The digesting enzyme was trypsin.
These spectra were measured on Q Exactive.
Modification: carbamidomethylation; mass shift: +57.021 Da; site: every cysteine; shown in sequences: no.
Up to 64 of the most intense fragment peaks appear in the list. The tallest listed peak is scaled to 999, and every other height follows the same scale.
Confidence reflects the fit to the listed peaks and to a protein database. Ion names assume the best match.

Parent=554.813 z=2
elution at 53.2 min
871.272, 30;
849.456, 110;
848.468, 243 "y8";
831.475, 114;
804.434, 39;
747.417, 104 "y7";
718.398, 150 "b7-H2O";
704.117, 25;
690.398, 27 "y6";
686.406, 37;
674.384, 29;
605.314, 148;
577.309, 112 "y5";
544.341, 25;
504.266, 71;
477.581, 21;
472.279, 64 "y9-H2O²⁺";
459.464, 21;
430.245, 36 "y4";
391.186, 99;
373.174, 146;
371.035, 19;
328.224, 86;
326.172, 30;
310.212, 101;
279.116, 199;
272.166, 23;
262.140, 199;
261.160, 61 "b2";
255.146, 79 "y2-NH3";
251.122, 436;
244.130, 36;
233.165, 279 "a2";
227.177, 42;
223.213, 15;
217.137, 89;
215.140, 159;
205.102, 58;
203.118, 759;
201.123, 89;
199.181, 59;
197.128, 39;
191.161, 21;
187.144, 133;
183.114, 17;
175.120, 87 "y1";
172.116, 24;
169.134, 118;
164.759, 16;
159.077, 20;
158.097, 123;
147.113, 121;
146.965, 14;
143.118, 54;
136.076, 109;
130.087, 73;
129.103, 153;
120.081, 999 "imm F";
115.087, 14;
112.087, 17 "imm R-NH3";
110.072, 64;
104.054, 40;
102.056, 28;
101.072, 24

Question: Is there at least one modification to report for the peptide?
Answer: None to report.

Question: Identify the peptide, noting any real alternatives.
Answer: FITGLFGTPR (0.99)

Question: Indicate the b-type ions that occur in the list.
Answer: b2.

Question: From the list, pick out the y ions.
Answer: y1, y4, y5, y6, y7 and y8.

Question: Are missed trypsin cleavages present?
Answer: There are none.